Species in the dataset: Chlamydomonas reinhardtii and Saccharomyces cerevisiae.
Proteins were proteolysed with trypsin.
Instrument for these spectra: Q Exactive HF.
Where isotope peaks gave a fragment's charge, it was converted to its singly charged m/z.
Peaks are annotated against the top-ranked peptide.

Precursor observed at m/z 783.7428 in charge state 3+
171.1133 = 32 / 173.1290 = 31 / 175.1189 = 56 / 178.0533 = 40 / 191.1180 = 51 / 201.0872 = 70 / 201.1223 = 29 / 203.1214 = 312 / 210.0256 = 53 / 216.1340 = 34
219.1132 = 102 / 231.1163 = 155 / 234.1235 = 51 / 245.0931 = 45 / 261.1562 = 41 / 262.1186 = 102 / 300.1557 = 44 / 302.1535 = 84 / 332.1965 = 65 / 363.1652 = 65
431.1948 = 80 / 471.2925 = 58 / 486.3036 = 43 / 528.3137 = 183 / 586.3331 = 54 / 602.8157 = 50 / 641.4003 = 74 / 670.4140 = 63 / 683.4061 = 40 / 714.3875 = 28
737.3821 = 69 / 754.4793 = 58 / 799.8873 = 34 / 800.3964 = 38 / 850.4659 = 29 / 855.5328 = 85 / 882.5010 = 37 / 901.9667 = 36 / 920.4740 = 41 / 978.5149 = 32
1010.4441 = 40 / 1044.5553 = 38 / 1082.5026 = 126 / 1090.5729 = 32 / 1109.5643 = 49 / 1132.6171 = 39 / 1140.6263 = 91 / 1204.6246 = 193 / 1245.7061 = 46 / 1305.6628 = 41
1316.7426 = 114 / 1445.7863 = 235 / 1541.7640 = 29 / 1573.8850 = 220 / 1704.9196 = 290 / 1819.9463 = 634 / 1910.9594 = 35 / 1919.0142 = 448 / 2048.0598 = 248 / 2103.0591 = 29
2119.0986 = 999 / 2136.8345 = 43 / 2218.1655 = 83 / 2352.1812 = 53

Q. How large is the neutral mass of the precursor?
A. From (m/z − 1.00728) × 3 we get 2348.207 Da.

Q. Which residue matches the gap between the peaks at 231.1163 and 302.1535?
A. Between the peaks lies a gap of 71.0372, matching alanine (A), for which the residue mass is 71.0371.

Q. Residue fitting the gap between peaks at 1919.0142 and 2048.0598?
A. The observed gap, 129.0456, agrees with the residue mass of glutamate (E), 129.0426.

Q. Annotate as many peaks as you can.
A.
m/z 175.12: y1
m/z 486.30: y4
m/z 1132.62: y10
m/z 1245.71: y11
m/z 1316.74: y12
m/z 1445.79: y13
m/z 1573.89: y14
m/z 1704.92: y15
m/z 1819.95: y16
m/z 1919.01: y17
m/z 2048.06: y18
m/z 2119.10: y19
m/z 2218.17: y20
m/z 231.12: b2
m/z 302.15: b3
m/z 431.19: b4
m/z 1044.56: y9-17
m/z 714.39: y13-18(2+)
m/z 901.97: y16-17(2+)
m/z 203.12: a2
m/z 171.11: internal-VA
m/z 201.09: internal-AE
m/z 300.16: internal-VAE

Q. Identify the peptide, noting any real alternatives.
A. MVAEVDMKEALASGQFRPLTR (99%)

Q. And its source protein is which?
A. Elongation factor 3A (YEF3, P16521, Saccharomyces cerevisiae), residues 852 to 872.

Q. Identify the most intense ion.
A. That's y19 at m/z 2119.0986, in other words the last 19 residues (AEVDMKEALASGQFRPLTR), charge 1+.